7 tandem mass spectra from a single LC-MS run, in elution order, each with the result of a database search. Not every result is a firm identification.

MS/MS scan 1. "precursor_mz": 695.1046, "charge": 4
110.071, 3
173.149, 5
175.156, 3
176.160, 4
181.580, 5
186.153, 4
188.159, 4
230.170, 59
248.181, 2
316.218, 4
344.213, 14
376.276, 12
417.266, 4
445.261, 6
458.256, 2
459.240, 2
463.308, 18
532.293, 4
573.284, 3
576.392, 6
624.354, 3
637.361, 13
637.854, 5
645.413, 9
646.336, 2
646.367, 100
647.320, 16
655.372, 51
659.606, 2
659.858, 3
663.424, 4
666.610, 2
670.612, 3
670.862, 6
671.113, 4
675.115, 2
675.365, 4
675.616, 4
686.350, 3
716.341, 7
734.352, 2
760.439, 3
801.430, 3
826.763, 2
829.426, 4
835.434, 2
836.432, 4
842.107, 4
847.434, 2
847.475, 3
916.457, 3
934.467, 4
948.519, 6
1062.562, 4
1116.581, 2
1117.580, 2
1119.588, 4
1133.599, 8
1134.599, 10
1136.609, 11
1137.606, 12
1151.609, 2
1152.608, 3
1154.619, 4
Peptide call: [TMT6plex]-NNN[Deamidated]K[TMT6plex]EET[Phospho]SEK[TMT6plex]EENSK[TMT6plex] [outside chance, 20%]; [TMT6plex]-NN[Deamidated]NK[TMT6plex]EET[Phospho]SEK[TMT6plex]EENSK[TMT6plex] [outside chance, 15%]
Measured neutral mass: 2776.389 Da
Ions assigned (first sequence): 230.170 cleaved tag; 463.308 y2; 344.213 b1; 376.276 y1; 670.862 p-H3PO4++++ isotope; 316.218 a1; 671.113 p-H3PO4++++ 2nd isotope; 670.612 p-H3PO4++++; 573.284 b3; 734.352 b12+++; 835.434 y5; 458.256 b2

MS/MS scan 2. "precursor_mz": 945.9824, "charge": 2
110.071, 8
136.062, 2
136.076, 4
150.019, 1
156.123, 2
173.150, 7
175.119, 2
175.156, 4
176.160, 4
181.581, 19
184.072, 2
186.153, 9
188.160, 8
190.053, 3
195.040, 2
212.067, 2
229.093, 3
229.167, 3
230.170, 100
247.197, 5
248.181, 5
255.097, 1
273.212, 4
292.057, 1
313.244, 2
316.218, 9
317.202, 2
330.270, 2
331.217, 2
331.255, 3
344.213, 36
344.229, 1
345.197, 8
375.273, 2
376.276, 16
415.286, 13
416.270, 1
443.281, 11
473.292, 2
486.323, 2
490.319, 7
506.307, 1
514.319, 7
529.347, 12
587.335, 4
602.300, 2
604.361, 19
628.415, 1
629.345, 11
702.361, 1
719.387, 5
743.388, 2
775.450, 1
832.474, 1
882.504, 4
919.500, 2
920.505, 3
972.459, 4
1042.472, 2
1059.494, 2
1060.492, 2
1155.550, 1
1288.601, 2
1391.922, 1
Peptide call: [TMT6plex]-NVADNNDSLN[Deamidated]NNK[TMT6plex] [secure, 99%]
Modified residues: a TMT 6/10/11-plex tag on the N-terminus, deamidation on N10 and a TMT 6/10/11-plex tag on K13
Formula: C71[13C]8H129N21[15N]2O30
Theoretical neutral mass: 1889.9485 Da
Precursor error: +0.9 ppm
Intensity explained: 63%
Measured neutral mass: 1889.950 Da
Ions assigned: 230.170 cleaved tag; 344.213 b1; 604.361 y3; 376.276 y1; 415.286 a2; 629.345 b4; 443.281 b2; 316.218 a1; 490.319 y2; 514.319 b3; 719.387 y4; 972.459 b7; 587.335 y3-NH3; 1060.492 b8 isotope; 486.323 a3; 919.500 y6; 1059.494 b8; 743.388 b5; 473.292 y2-NH3; 1042.472 b8-NH3; 832.474 y5; 1155.550 b9-NH3; 702.361 y4-NH3

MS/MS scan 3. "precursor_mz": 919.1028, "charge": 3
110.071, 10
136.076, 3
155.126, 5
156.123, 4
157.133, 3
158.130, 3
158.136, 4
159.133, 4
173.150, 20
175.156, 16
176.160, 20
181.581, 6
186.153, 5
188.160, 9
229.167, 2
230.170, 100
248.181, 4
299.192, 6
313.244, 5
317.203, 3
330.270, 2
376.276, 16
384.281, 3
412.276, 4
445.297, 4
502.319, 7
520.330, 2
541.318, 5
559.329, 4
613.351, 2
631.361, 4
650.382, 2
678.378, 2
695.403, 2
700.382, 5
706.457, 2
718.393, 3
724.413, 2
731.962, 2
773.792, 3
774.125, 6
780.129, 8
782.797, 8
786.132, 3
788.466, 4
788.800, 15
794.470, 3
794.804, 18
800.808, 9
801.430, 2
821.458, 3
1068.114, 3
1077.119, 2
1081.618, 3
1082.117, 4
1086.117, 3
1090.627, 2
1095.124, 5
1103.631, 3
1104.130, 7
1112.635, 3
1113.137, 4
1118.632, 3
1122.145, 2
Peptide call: [TMT6plex]-S[Phospho]LEHK[TMT6plex]K[TMT6plex]S[Phospho]T[Phospho]TSEGS[Phospho]K[TMT6plex] [outside chance, 20%]; [TMT6plex]-S[Phospho]LEHK[TMT6plex]K[TMT6plex]S[Phospho]TT[Phospho]SEGS[Phospho]K[TMT6plex] [outside chance, 20%]; [TMT6plex]-S[Phospho]LEHK[TMT6plex]K[TMT6plex]ST[Phospho]T[Phospho]SEGS[Phospho]K[TMT6plex] [outside chance, 10%]
Measured neutral mass: 2754.287 Da
Ions assigned (first sequence): 230.170 cleaved tag; 376.276 y1; 110.071 Imm-H; 502.319 y3-H3PO4; 541.318 b3-H3PO4; 631.361 y4-H3PO4; 412.276 b2-H3PO4; 445.297 y2-H3PO4; 718.393 y5-H3PO4; 678.378 b4-H3PO4

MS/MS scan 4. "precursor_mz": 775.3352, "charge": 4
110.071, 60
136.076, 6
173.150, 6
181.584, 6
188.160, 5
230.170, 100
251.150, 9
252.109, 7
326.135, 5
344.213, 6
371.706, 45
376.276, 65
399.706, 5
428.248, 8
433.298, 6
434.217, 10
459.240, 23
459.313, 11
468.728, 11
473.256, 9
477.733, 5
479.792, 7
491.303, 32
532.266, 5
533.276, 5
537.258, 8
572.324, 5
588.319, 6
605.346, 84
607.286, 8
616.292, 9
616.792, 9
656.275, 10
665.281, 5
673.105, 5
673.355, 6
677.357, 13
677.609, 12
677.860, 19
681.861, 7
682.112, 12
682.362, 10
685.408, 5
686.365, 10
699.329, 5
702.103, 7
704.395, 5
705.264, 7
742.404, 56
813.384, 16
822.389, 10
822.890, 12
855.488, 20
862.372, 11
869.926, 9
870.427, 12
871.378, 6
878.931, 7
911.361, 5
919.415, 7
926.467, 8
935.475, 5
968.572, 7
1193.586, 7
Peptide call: [TMT6plex]-NDS[Phospho]RNS[Phospho]S[Phospho]HAS[Phospho]PSVELLLHNDK[TMT6plex] [uncertain, 45%]; [TMT6plex]-NDS[Phospho]RNSS[Phospho]HAS[Phospho]PS[Phospho]VELLLHNDK[TMT6plex] [outside chance, 20%]; [TMT6plex]-NDS[Phospho]RNS[Phospho]SHAS[Phospho]PS[Phospho]VELLLHNDK[TMT6plex] [outside chance, 10%]; [TMT6plex]-NDS[Phospho]RNS[Phospho]S[Phospho]HASPS[Phospho]VELLLHNDK[TMT6plex] [outside chance, 5%]
Protein match: Inner membrane complex protein 1e, putative (PF3D7_0304100, O97229)
Organism: Plasmodium falciparum
Measured neutral mass: 3097.312 Da
Ions assigned (first sequence): 230.170 cleaved tag; 605.346 y3; 376.276 y1; 110.071 Imm-H; 742.404 y4; 371.706 y4++; 491.303 y2; 459.240 b2; 855.488 y5; 251.150 internal LH; 926.467 y14-NH3++; 428.248 y5++; 252.109 internal HN; 968.572 y6; 344.213 b1; 588.319 y3-NH3; 399.706 b5-H3PO4++

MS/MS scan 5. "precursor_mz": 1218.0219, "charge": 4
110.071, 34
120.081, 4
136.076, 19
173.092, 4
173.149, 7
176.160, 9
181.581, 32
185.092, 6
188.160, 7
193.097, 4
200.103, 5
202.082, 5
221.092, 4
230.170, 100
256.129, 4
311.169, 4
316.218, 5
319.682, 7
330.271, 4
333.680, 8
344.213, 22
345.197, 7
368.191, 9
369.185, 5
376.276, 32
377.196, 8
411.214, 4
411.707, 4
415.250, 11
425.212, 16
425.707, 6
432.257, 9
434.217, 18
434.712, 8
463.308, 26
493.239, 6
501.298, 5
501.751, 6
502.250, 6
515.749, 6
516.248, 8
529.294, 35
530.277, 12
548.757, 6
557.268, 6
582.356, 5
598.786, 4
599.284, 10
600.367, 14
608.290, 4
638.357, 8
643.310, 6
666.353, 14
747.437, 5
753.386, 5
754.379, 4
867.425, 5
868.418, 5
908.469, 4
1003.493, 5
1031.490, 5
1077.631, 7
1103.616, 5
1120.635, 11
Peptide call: [TMT6plex]-NANHSNYT[Phospho]TAQATTNGYEAIGENTFEHGTS[Phospho]FENC[Carbamidomethyl]FHSK[TMT6plex] isolated at M+1 [outside chance, 20%]; [TMT6plex]-NANHSNYT[Phospho]TAQAT[Phospho]TNGYEAIGENTFEHGTSFENC[Carbamidomethyl]FHSK[TMT6plex] isolated at M+1 [outside chance, 10%]; [TMT6plex]-NANHSNYT[Phospho]TAQATT[Phospho]NGYEAIGENTFEHGTSFENC[Carbamidomethyl]FHSK[TMT6plex] isolated at M+1 [outside chance, 10%]; [TMT6plex]-NANHSNYT[Phospho]TAQATTNGYEAIGENT[Phospho]FEHGTSFENC[Carbamidomethyl]FHSK[TMT6plex] isolated at M+1 [outside chance, 10%]
Measured neutral mass: 4868.058 Da (M+1 peak)
Ions assigned (first sequence): 230.170 cleaved tag; 529.294 b3; 110.071 Imm-H; 376.276 y1; 463.308 y2; 344.213 b1; 136.076 Imm-Y; 434.217 b6++; 425.212 b6-H2O++; 600.367 y3; 666.353 b4; 415.250 b2; 368.191 b5-H2O++; 333.680 b4++; 516.248 b7++ isotope; 377.196 b5++; 638.357 a4; 557.268 b8-H3PO4++; 502.250 y6-H2O++; 515.749 b7++; 425.707 b6-NH3++; 643.310 b10-H3PO4++; 753.386 b5; 202.082 internal SN; 1003.493 y6-H2O; 316.218 a1; 582.356 y3-H2O; 747.437 y4; 867.425 b6; 200.103 internal AQ; 501.298 a3; 221.092 internal GY; 173.092 internal TA; 193.097 internal GY-CO; 120.081 Imm-F

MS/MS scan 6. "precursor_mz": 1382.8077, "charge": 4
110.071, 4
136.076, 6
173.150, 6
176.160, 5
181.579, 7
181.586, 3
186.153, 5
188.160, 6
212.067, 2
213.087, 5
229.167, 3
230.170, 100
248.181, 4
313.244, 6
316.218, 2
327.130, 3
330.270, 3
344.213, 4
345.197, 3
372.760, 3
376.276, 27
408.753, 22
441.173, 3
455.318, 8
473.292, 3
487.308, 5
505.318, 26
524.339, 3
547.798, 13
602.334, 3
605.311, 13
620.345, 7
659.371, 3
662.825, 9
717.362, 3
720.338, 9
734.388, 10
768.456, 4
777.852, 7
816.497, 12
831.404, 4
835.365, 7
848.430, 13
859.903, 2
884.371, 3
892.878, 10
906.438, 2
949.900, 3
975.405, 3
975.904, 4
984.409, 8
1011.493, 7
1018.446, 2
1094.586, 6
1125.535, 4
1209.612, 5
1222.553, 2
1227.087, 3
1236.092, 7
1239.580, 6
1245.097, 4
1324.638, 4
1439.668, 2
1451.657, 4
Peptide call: [TMT6plex]-NK[TMT6plex]DYDDDDDDDNS[Phospho]LLS[Phospho]DDEDK[TMT6plex]PS[Phospho]ELS[Phospho]NPDNNYNNDEK[TMT6plex] [probable, 95%]
Modified residues: a TMT 6/10/11-plex tag on the N-terminus, a TMT 6/10/11-plex tag on K2, phosphorylation on S13, phosphorylation on S16, a TMT 6/10/11-plex tag on K21, phosphorylation on S23, phosphorylation on S26 and a TMT 6/10/11-plex tag on K37
Formula: C203[13C]16H335N51[15N]4O103P4
Theoretical neutral mass: 5527.2035 Da
Precursor error: -0.3 ppm
Intensity explained: 80%
Protein match: RAVE complex protein Rav1 C-terminal domain-containing protein (PF3D7_0804500, A0A143ZZV5)
Organism: Plasmodium falciparum
Measured neutral mass: 5527.202 Da
Ions assigned: 230.170 cleaved tag; 376.276 y1; 505.318 y2; 408.753 b3++; 547.798 b5++; 848.430 y5; 605.311 b6++; 816.497 b3; 734.388 y4; 892.878 b11++; 720.338 b8++; 662.825 b7++; 455.318 internal K[TMT6plex]P; 984.409 b13-H3PO4++; 620.345 y3; 1011.493 y6; 835.365 b10++; 777.852 b9++; 136.076 Imm-Y; 1094.586 b5; 1239.580 y8; 487.308 y2-H2O; 213.087 internal PD; 1209.612 b6; 1125.535 y7; 344.213 b1; 1451.657 y10; 1324.638 b7; 831.404 y5-NH3; 602.334 y3-H2O; 949.900 b12++; 441.173 internal NPDN; 717.362 y4-NH3; 473.292 internal K[TMT6plex]D; 327.130 internal NPD; 884.371 b11-NH3++; 1439.668 b8; 1222.553 y8-NH3; 316.218 a1

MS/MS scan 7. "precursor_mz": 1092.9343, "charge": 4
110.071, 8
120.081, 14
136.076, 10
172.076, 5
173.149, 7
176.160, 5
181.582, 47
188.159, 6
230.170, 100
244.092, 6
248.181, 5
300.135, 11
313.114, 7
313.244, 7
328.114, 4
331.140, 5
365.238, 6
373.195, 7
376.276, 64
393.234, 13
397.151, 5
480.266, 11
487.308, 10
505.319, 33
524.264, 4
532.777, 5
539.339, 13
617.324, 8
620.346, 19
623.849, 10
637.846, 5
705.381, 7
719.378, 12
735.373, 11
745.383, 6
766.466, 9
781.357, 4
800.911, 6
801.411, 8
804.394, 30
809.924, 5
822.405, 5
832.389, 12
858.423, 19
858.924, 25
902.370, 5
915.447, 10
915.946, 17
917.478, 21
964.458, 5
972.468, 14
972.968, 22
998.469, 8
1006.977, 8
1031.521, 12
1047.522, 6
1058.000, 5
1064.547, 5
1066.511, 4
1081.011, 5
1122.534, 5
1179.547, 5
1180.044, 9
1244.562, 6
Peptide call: [TMT6plex]-YSHQYRPLYYDNNS[Phospho]FT[Phospho]DENES[Phospho]FNIS[Phospho]DDEK[TMT6plex] [probable, 95%]
Modified residues: a TMT 6/10/11-plex tag on the N-terminus, phosphorylation on S14, phosphorylation on T16, phosphorylation on S21, phosphorylation on S25 and a TMT 6/10/11-plex tag on K29
Formula: C173[13C]8H260N42[15N]2O74P4
Theoretical neutral mass: 4367.7094 Da
Precursor error: -0.3 ppm
Intensity explained: 71%
Protein match: Potassium channel K1 (K1, Q8I5E6)
Organism: Plasmodium falciparum
Measured neutral mass: 4367.708 Da
Ions assigned: 230.170 cleaved tag; 376.276 y1; 505.319 y2; 804.394 y5-H3PO4; 858.924 b11++ isotope; 972.968 b13++ isotope; 917.478 y6-H3PO4; 858.423 b11++; 620.346 y3; 915.946 b12++ isotope; 972.468 b13++; 120.081 Imm-F; 393.234 b1; 1031.521 y7-H3PO4; 719.378 b9++; 735.373 y4; 480.266 b2; 487.308 y2-H2O; 915.447 b12++; 136.076 Imm-Y; 617.324 b3; 110.071 Imm-H; 1006.977 b14-H3PO4++; 801.411 b10++ isotope; 373.195 b4++; 1047.522 b6-NH3; 365.238 a1; 800.911 b10++; 745.383 b4; 244.092 internal EN; 637.846 b8++; 532.777 b6++; 1064.547 b6; 902.370 y5; 524.264 b6-NH3++

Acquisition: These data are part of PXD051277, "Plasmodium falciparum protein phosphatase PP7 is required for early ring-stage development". Species: Plasmodium falciparum 3D7. Experimental condition: strain: 3D7 DiCre PP7-HA:loxP; material: schizonts (saponin-lysed parasite pellet); medium: RPMI 1640 with Albumax II in human erythrocytes; extract: SMOAC phosphopeptide enrichment, basic reversed-phase fractionation; tmt channels: vehicle (DMSO) vs rapamycin-induced PP7 disruption, 5 each; fraction: fraction 4. Cleaved with trypsin. These are HCD spectra acquired on Orbitrap Eclipse.